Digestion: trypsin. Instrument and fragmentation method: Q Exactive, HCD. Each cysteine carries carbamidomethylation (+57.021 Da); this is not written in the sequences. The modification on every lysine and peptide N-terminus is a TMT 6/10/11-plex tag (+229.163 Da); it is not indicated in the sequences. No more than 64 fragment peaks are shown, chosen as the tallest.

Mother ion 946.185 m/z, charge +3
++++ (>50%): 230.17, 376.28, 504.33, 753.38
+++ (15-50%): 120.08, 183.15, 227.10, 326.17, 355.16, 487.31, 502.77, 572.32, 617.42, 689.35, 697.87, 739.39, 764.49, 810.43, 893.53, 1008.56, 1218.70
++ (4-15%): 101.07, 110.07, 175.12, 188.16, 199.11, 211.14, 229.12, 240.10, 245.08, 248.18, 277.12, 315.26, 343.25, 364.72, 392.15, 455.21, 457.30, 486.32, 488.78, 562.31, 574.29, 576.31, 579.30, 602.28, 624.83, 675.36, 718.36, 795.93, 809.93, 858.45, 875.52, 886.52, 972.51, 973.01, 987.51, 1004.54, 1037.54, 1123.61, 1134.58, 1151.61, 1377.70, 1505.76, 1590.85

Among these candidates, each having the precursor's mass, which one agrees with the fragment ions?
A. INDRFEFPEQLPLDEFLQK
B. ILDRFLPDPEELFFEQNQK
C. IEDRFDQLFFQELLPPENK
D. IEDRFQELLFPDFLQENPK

A, that is, INDRFEFPEQLPLDEFLQK. Matched ions (b and y): 23 for A, 3 for B, 4 for C and 2 for D.

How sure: 99%
Explained peaks: cleaved tag at 230.17, y_1+ at 376.28, b_10++ at 753.38, y_2+ at 504.33, b_9++ at 689.35, y_3+ at 617.42, PLD internal at 326.17, b_3+ at 572.32, y_8+ at 1218.70, y_5+ at 893.53, immonium F at 120.08, b_6++ at 502.77, LP-CO internal at 183.15, y_4+ at 764.49, y_2-NH3+ at 487.31, PEQ internal at 355.16, PE internal at 227.10, y_6+ at 1008.56, b_11++ M+1 at 810.43, b_6+ at 1004.54, b_11++ at 809.93, b_7++ at 576.31, b_6-NH3+ at 987.51, y_14-NH3++ at 973.01, b_8++ at 624.83, b_1+ at 343.25, LP internal at 211.14, PLDE internal at 455.21, DE internal at 245.08, b_7-NH3+ at 1134.58, immonium Q at 101.07, a_1+ at 315.26, b_4++ at 364.72, PE-CO internal at 199.11, b_7+ at 1151.61, b_9+ at 1377.70, DEF internal at 392.15, y_5-H2O+ at 875.52, b_14++ at 972.51, y_2-H2O+ at 486.32, b_2+ at 457.30, b_10+ at 1505.76, b_12++ at 858.45, FE internal at 277.12, PLDEF internal at 602.28, a_7+ at 1123.61, LD internal at 229.12